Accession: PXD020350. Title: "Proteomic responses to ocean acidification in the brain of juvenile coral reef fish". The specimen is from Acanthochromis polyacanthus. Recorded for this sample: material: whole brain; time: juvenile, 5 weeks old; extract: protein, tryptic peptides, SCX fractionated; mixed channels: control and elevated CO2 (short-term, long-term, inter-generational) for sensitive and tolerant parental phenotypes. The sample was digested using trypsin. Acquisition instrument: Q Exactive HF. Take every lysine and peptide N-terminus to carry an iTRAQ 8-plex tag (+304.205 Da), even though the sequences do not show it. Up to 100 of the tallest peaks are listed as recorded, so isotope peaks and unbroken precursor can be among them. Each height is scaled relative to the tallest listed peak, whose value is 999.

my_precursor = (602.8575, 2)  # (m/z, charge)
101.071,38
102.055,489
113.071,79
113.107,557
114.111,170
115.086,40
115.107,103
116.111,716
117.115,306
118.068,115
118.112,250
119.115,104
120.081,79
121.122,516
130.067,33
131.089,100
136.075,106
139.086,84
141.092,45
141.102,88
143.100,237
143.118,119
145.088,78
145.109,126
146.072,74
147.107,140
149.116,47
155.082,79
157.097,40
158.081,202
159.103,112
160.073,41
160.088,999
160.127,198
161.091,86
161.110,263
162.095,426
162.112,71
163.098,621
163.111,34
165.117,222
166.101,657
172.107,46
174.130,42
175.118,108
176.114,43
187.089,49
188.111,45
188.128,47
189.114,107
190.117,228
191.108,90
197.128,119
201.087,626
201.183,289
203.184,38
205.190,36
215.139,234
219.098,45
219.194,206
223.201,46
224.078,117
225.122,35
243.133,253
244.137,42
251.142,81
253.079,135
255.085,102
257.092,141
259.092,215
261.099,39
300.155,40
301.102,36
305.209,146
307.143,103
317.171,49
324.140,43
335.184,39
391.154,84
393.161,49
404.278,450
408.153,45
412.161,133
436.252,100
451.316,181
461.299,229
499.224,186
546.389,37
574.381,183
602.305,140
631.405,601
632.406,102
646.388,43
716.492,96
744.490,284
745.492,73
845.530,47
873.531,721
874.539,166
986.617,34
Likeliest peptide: VGLGLELEA - 0.99
Modified residues: only the fixed ones
Monoisotopic mass: 1203.7018 Da
Precursor error: -1.1 ppm
Intensity explained: 42%
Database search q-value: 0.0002
Neutral mass: 1203.700 Da
Order not fixed by the main ion series: E8-A9
Fragment annotation: 873.531 (b6), 116.111 (reporter ion), 201.087 (y2-H2O), 631.405 (b4), 113.107 (reporter ion), 121.122 (reporter ion), 102.055 (E immonium), 404.278 (b1), 117.115 (reporter ion), 744.490 (b5), 118.112 (reporter ion), 461.299 (b2), 574.381 (b3), 114.111 (reporter ion), 874.539 (b6 isotope), 305.209 (cleaved tag), 119.115 (reporter ion), 115.107 (reporter ion), 632.406 (b4 isotope), 716.492 (a5), 745.492 (b5 isotope), 845.530 (a6), 219.098 (y2), 300.155 (int. GLE), 546.389 (a3), 986.617 (b7)